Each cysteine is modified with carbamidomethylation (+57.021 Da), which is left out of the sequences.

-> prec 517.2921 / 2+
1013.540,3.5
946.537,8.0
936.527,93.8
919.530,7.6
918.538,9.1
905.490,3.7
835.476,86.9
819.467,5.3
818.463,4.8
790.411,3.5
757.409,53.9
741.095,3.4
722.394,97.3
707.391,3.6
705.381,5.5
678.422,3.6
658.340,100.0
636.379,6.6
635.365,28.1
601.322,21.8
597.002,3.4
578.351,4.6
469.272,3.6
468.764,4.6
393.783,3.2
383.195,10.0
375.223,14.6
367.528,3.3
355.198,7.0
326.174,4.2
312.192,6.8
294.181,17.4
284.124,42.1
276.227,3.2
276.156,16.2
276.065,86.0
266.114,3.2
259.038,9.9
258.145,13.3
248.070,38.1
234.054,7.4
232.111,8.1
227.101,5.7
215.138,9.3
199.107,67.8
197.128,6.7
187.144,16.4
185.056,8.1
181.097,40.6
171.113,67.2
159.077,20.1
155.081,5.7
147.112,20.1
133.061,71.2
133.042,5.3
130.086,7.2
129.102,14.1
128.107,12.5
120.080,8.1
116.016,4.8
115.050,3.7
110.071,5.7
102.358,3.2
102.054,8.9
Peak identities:
imm F: 120.080
y1-H2O: 129.102
y1-NH3: 130.086
y1: 147.112
a2: 171.113
b2-H2O: 181.097
int(TL-CO): 187.144
int(TL-H2O): 197.128
b2: 199.107
int(TL): 215.138
int(LSG): 258.145
y2: 294.181
b3: 312.192
y8²⁺: 468.764
y5: 635.365
y6: 722.394
y7-NH3: 818.463
y7: 835.476
y8: 936.527
Peptide candidates:
1) PTLSGQRFK [99%]
Mods: none
Matched intensity: 48%
Protein: eIF5-mimic protein 2 (BZW1, Q7L1Q6)
Protein's organism: Homo sapiens
Order not shown by the fragments: G5-R7
Probable second peptide in the scan: DCVGPEVEK/2 at m/z 516.74, with b2 276.065, y2 276.156, y3 375.223, y5 601.322, y6 658.340, y7 757.409

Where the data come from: The material is from Homo sapiens. Digest: trypsin. For these spectra the fragmentation method was HCD.